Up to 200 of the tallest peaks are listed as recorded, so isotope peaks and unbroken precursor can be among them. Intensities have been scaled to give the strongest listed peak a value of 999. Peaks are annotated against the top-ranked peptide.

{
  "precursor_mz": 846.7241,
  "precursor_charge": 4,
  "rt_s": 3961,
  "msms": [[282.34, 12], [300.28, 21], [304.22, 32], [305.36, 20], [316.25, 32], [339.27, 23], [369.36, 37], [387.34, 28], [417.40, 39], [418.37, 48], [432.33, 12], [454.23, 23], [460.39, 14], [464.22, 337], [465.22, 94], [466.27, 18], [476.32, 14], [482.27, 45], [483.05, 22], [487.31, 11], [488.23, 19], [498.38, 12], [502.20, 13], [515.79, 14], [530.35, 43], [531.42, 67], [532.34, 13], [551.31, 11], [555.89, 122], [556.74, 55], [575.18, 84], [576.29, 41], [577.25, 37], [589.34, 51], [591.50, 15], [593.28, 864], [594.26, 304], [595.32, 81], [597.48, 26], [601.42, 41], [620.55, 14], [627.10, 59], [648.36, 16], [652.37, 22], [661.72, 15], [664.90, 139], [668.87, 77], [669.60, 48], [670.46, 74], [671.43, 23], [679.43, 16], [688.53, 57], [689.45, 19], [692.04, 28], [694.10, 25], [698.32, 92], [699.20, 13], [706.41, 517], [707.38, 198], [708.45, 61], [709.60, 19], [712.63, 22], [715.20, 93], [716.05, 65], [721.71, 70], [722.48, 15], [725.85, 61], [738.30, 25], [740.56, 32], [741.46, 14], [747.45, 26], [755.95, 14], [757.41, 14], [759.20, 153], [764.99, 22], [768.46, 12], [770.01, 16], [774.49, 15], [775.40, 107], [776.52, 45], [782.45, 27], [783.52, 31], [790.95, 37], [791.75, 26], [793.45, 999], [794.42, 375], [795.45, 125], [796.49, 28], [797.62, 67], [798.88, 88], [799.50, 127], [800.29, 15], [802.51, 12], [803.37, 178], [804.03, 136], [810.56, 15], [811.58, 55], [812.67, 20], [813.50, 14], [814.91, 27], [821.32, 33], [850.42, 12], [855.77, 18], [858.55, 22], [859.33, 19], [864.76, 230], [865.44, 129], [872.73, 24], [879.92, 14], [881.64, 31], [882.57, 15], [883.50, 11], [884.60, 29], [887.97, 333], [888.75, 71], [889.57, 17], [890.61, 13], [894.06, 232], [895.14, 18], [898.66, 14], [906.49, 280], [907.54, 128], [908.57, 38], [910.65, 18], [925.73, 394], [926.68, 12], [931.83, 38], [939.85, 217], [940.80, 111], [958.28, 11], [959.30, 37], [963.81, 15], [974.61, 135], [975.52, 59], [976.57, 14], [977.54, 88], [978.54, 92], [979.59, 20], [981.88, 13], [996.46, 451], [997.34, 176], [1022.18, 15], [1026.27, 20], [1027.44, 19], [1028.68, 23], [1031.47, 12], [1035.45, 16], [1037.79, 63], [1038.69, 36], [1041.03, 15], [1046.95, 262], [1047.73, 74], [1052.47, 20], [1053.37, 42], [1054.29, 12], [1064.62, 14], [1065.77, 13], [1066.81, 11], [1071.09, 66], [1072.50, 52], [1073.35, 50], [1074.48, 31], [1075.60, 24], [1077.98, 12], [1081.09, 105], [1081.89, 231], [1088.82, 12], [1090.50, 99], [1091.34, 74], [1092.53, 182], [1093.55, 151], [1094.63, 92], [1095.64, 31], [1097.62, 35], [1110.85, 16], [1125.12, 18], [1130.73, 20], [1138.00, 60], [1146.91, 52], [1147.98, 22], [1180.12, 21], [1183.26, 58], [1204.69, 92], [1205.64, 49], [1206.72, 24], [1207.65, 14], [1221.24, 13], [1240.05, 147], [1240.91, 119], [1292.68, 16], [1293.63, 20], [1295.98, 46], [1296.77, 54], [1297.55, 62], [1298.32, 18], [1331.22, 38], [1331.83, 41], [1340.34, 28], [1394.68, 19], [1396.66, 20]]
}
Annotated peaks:
304.22: y2 +ER
464.22: y3 +C[+57.0215]
593.28: y4 +E
706.41: y5 +L
793.45: y6 +S
906.49: y7 +I
977.54: y8 +A
1092.53: y9 +D
418.37: b1 +[+304.2054]-L
531.42: b2 +I
555.89: b4^2 +K[+304.2054]F
939.85: b11^2
996.46: b12^2 +L
1046.95: b13^2 +T
1090.50: b14^2 +S
1204.69: b16^2 +ID
1240.05: b17^2 +A
575.18: y4-18
775.40: y6-18
465.22: y3+i
532.34: b2+i
594.26: y4+i
707.38: y5+i
776.52: y6-18+i
794.42: y6+i
907.54: y7+i
1093.55: y9+i
Likeliest peptide: [+304.2054]-LIK[+304.2054]FPEIM[+15.9949]APLLTSIDAISLEC[+57.0215]ER (99%)
PTMs: an iTRAQ 8-plex tag on the N-terminus, an iTRAQ 8-plex tag on K3, oxidation on M8 and carbamidomethylation on C22
Formula: C138[13C]14H255N35[15N]2O44S2
Monoisotopic mass: 3382.8705 Da
Precursor error: -1.0 ppm
Explained intensity: 44%
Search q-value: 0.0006

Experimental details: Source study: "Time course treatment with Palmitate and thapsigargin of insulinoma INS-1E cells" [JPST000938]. The sample originates from Rattus rattus. Rat INS-1E insulinoma cells were treated with palmitate or thapsigargin over a time course (0, 4, 16, 24 h) in biological duplicate, each set labelled with iTRAQ 8-plex. The study maps the beta-cell proteome response to lipotoxicity and ER stress. The digestion used trypsin. MS instrument: LTQ Orbitrap Velos | fragmentation: CID. MS2 resolution: low (0.5 m/z tolerance).